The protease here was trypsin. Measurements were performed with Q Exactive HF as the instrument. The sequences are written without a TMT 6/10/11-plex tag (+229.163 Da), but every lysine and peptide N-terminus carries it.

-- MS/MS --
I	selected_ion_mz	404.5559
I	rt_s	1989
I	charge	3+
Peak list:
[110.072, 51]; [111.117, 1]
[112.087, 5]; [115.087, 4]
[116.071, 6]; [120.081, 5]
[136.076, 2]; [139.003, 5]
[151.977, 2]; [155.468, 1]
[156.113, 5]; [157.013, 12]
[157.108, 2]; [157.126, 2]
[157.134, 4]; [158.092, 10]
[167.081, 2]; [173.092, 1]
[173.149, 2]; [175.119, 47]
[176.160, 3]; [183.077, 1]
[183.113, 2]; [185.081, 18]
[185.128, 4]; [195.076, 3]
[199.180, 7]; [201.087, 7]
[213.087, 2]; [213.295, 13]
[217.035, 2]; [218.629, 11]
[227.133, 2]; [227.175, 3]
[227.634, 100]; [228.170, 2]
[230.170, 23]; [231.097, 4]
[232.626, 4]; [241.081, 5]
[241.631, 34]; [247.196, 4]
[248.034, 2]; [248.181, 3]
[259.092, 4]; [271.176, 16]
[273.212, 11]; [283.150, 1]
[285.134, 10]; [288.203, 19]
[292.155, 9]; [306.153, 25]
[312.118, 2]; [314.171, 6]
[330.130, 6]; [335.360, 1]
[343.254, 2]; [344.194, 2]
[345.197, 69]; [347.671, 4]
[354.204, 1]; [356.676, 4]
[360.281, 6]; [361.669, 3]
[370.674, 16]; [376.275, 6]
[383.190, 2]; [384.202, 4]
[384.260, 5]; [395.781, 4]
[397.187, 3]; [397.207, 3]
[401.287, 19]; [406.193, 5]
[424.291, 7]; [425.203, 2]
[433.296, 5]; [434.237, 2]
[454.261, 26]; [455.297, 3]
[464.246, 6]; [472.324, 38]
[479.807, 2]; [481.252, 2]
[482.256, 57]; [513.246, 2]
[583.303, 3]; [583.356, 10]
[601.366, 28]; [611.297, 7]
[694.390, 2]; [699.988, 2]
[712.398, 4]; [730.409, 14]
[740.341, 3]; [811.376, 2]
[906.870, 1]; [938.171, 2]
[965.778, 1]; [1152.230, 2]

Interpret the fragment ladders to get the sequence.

Precursor at m/z 404.5559 and 3+, hence neutral mass 1210.646 Da.

Stepping through the y ions from the C-terminus, beginning from water plus a proton (19.018):
y1 175.119: +156.101 = R
y2 288.203: +113.084 = L/I
y3 401.287: +113.084 = L/I
y4 472.324: +71.037 = A
y5 601.366: +129.042 = E
y6 730.409: +129.043 = E
From the end of the y ladder to the whole peptide (MH+): 481.24 = tentatively D + H, after taking off the terminal +229.16, order unknown

With a proton (1.007) as the starting point, the b ladder from the N-terminus reads:
b1 345.197: +344.190 = D with the terminal +229.16
b2 482.256: +137.059 = H
b3 611.297: +129.041 = E
b4 740.341: +129.044 = E
b5 811.376: +71.035 = A
Between the last b ion and the whole peptide (MH+ - H2O): 382.27 = an unread stretch

The assignment is DHEEALIR, and calculation gives its mass as 1210.651 Da. The mass differences alone cannot distinguish L from I.

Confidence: secure, 99%
Peak identities:
mz,ion
175.12,y1
288.20,y2
401.29,y3
472.32,y4
601.37,y5
730.41,y6
434.24,y7^2
345.20,b1
482.26,b2
241.63,b2^2
611.30,b3
306.15,b3^2
740.34,b4
370.67,b4^2
811.38,b5
406.19,b5^2
157.11,y1-18
158.09,y1-17
271.18,y2-17
384.26,y3-17
455.30,y4-17
583.36,y5-18
712.40,y6-18
464.25,b2-18
232.63,b2-18^2
361.67,b4-18^2
397.19,b5-18^2
454.26,a2
583.30,a3
157.13,AL-28 internal
173.09,EA-28 internal
183.08,EA-18 internal
185.13,AL internal
199.18,LI-28 internal
201.09,EA internal
227.18,LI internal
231.10,EE-28 internal
241.08,EE-18 internal
259.09,EE internal
312.12,EEA-18 internal
314.17,EAL internal
330.13,EEA internal
110.07,H immonium
112.09,R-17 immonium
230.17,whole tag